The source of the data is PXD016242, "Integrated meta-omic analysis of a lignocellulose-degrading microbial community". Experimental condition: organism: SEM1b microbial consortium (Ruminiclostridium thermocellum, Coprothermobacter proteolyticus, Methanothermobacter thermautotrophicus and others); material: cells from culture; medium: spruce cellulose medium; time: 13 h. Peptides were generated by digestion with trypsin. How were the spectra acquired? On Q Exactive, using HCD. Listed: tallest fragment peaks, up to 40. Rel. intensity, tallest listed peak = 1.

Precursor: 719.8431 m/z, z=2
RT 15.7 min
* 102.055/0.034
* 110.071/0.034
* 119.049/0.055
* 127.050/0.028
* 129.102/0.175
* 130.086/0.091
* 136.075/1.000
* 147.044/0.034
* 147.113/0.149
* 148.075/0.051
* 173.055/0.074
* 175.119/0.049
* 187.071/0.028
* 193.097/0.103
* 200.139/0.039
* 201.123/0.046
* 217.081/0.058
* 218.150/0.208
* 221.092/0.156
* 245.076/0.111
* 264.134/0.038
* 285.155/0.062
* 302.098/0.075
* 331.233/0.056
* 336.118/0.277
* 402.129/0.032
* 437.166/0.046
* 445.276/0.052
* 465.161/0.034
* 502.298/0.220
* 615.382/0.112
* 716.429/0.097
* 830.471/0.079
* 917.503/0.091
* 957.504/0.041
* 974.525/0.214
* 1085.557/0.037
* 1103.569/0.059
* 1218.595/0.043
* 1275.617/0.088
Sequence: YGDEGSNTLGNIAK (confidence 99%)
Modifications: none; Elemental formula: C60H95N17O24; Precursor mass error: -1.3 ppm; Explained intensity: 92%; Cleavages seen: 13 of 13; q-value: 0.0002; Protein's organism: Acetivibrio thermocellus; Order taken from the database: none
Explained peaks:
147.113,y1
218.150,y2
331.233,y3
445.276,y4
502.298,y5
615.382,y6
716.429,y7
830.471,y8
917.503,y9
974.525,y10
1103.569,y11
1218.595,y12
1275.617,y13
221.092,b2
336.118,b3
465.161,b4
129.102,y1-H2O
130.086,y1-NH3
200.139,y2-H2O
201.123,y2-NH3
957.504,y10-NH3
1085.557,y11-H2O
193.097,a2
437.166,a4
173.055,GD internal
187.071,EG internal
217.081,DE-CO internal
245.076,DE internal
285.155,LGN internal
302.098,GDE internal
102.055,imm E
136.075,imm Y